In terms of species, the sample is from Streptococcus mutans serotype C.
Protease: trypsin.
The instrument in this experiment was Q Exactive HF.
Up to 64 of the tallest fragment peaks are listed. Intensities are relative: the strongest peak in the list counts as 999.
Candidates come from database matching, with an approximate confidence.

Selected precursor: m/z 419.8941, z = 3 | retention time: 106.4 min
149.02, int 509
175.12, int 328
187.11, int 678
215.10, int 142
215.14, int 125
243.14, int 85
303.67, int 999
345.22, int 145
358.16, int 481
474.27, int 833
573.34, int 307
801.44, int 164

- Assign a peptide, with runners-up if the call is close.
  DVLEDIVEVAR
Assignment confidence: confident
Other candidates: none close

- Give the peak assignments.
  175.12 -> y1; 187.11 -> a2; 215.10 -> b2; 215.14 -> int LE-CO; 243.14 -> int LE; 345.22 -> y3; 358.16 -> int LED; 474.27 -> y4; 573.34 -> y5; 801.44 -> y7

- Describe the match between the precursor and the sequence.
  Theoretical m/z 419.8944; mass error -0.6 ppm.

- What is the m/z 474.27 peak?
  Ion: y4. m/z: 474.27. Corresponds to the last 4 residues (EVAR), charge 1+.

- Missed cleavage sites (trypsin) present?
  None.

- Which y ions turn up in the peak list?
  y1, y3, y4, y5 and y7.